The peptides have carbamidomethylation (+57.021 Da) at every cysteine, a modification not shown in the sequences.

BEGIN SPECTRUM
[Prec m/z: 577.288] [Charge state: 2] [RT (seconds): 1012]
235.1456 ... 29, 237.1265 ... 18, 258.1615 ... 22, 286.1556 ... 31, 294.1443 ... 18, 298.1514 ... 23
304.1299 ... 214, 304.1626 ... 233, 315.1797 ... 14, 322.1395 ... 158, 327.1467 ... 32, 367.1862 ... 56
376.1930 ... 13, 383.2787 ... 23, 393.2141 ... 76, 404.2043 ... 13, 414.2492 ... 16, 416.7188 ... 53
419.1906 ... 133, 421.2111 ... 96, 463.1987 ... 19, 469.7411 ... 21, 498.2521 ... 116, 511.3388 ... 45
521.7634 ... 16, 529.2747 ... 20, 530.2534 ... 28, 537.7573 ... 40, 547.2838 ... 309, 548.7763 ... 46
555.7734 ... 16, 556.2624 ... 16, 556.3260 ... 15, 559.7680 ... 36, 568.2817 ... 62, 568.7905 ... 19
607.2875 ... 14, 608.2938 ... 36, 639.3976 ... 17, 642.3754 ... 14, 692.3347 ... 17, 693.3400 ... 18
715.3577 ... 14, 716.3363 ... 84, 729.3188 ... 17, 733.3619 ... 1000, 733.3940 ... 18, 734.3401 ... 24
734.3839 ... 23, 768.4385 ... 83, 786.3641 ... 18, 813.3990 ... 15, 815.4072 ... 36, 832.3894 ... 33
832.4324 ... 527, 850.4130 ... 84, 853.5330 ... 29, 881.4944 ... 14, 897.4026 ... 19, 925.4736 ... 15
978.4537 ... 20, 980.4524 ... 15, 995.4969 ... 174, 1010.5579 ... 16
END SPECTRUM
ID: GTYVWKDER
Assignment confidence: 99%
Lower-ranked matches: none in contention
Mods: none | Elemental formula: C52H76N14O16 | Bond coverage: 7 of 8 | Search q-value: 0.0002 | Neutral mass: 1152.561 Da | Order not fixed by the main ion series: E8-R9
Peak identities:
y2 +ER: 304.1626
y3 +D: 419.1906
y4 +K: 547.2838
y5 +W: 733.3619
y5++: 367.1862
y6 +V: 832.4324
y6++: 416.7188
y7 +Y: 995.4969
y7++: 498.2521
y8++ +T: 548.7763
b3 +GTY: 322.1395
b4 +V: 421.2111
b5 +W: 607.2875
b7 +KD: 850.4130
y2-H2O: 286.1556
y4-H2O: 529.2747
y4-NH3: 530.2534
y5-H2O: 715.3577
y5-NH3: 716.3363
y6-NH3: 815.4072
b3-H2O: 304.1299
a3: 294.1443
a4: 393.2141
p-H2O++: 568.2817
int WK: 315.1797
int VWK: 414.2492

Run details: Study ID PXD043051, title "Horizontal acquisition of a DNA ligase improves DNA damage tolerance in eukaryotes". Source organism: Adineta vaga. Sample conditions: material: whole animal soluble protein extract. Protein cleavage by trypsin. Analysis was carried out on timsTOF Pro.